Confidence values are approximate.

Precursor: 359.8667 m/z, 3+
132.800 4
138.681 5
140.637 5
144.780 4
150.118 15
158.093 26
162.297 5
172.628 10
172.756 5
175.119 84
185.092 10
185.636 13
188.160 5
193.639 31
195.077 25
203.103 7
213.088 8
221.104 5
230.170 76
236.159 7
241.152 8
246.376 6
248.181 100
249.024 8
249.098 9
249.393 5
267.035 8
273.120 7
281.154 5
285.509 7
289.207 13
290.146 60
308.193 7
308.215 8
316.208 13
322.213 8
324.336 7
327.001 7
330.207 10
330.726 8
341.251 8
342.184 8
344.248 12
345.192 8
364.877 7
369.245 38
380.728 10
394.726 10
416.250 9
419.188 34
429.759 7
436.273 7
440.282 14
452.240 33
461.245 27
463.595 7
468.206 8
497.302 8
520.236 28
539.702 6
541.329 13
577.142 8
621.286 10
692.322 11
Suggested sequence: [TMT6plex]-RATTEDR, probability 0.99
Modifications: a TMT 6/10/11-plex tag on the N-terminus; Formula: C40[13C]4H77N14[15N]O16; Mass error: +0.5 ppm; Backbone bonds with an ion: 6 of 6; Source protein: Actin-related protein 2/3 complex subunit 1A (ARPC1A, Q92747); Observed mass: 1076.578 Da
Interpreted peaks: y1 = 175.119, cleaved tag = 230.170, y2 = 290.146, y3 = 419.188, b6++ = 452.240, b1++ = 193.639, y4 = 520.236, y1-NH3 = 158.093, b2-NH3 = 440.282, b3-NH3 = 541.329, y6 = 692.322, b5++ = 394.726, y5 = 621.286, b4++ = 330.207, y2-NH3 = 273.120

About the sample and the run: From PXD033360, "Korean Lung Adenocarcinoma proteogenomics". The sample was taken from Homo sapiens. Conditions of this sample: material: lung tissue; clinical group: never-smoker lung adenocarcinoma without EGFR or ALK alteration; extract: tryptic peptides, high-pH reversed-phase fraction, global proteome; fraction: 11. The sample was digested using trypsin. Instrument used: Q Exactive. Fragmentation used: HCD.